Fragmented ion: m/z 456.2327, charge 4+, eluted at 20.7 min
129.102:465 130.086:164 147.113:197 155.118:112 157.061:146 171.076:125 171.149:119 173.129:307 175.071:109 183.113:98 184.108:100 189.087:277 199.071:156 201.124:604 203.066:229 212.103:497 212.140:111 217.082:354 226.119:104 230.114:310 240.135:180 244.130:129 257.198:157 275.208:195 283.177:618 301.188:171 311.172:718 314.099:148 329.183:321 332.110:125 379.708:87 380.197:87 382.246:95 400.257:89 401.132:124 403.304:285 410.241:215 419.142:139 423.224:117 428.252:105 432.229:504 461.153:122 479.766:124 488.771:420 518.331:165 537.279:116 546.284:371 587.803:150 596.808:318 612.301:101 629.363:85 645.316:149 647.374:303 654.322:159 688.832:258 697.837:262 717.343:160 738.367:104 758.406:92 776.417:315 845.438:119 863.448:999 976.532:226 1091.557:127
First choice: AGTVVSDTDLSEEDKKK
Probability correct: 99%
Mods: none | Calculated mass: 1820.9004 Da | Error: +0.7 ppm | Share of listed intensity explained: 86% | Backbone bonds with an ion: 14 of 16 | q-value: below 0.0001 | Measured neutral mass: 1820.902 Da
Peaks accounted for:
129.102  y1-H2O
130.086  y1-NH3
147.113  y1
173.129  internal TV-CO
175.071  internal SD-CO
183.113  internal TV-H2O
189.087  internal DT-CO
199.071  internal DT-H2O
201.124  internal TV
203.066  internal SD
212.103  b3-H2O
217.082  internal DT
230.114  b3
244.130  internal DK
257.198  y2-H2O
275.208  y2
301.188  a4
311.172  b4-H2O
314.099  internal DTD-H2O
329.183  b4
332.110  internal DTD
379.708  y6-H2O++
380.197  y6-NH3++
400.257  a5
403.304  y3
410.241  b5-H2O
419.142  internal SDTD
423.224  y7-H2O++
428.252  b5
432.229  y7++
461.153  internal SEED
479.766  y8-H2O++
488.771  y8++
518.331  y4
537.279  y9-H2O++
546.284  y9++
587.803  y10-H2O++
596.808  y10++
612.301  b7-H2O
629.363  y5-H2O
645.316  y11-H2O++
647.374  y5
654.322  y11++
688.832  y12-H2O++
697.837  y12++
738.367  y13-H2O++
758.406  y6-H2O
776.417  y6
845.438  y7-H2O
863.448  y7
976.532  y8
1091.557  y9

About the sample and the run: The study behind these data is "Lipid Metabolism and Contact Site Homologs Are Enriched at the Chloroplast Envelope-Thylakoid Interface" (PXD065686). organism=Lathyrus oleraceus. Sample conditions: material: chloroplast membrane fraction; extract: sucrose gradient membrane fraction, in-gel tryptic digest. For digestion, trypsin was used. The data come from Orbitrap Eclipse.